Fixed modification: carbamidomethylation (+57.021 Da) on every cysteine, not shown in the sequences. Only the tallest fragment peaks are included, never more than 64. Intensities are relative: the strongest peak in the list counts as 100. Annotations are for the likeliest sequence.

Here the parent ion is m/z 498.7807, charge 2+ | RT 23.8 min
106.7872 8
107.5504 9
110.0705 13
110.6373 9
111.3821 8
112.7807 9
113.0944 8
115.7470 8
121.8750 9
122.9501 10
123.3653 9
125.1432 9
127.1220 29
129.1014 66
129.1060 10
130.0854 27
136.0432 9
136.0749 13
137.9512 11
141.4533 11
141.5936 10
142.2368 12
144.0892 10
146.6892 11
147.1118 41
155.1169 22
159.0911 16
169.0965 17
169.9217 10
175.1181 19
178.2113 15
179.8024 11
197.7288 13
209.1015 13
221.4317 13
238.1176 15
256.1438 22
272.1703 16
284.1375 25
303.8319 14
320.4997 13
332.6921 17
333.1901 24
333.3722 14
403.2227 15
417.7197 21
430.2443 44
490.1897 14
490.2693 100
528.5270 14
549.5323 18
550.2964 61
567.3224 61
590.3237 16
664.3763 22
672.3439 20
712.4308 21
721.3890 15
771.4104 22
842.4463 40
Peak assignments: y1 +K (147.11); y2 +W (333.19); y3 +P (430.24); y5 +QN (672.34); y6 +V (771.41); y7 +A (842.45); b1 +(+26.02)-K (155.12); b5 (567.32); b6 +P (664.38); b6²⁺ (332.69); y1-H2O (129.10); y1-NH3 (130.09); b5-NH3 (550.30); a1 (127.12); prec-NH3²⁺ (490.27); int(PW-CO) (256.14); int(PW) (284.14); W immonium (159.09)
Top hit: (+26.02)-KAVQNPWK
Confidence: 90%
Modified residues: an acetaldehyde adduct on the N-terminus; Error: -8.4 ppm; Intensity explained: 56%; Bond coverage: 6 of 7; Source protein: Cytochrome-c oxidase (Fjoh_1641, A5FJE4); Residues: 537-544; Residues the ladder does not order: Q4-N5

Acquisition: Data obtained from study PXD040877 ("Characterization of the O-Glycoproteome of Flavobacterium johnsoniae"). Sample species: Flavobacterium johnsoniae UW101. The proteins had been digested by trypsin. Recorded on Orbitrap Fusion Lumos.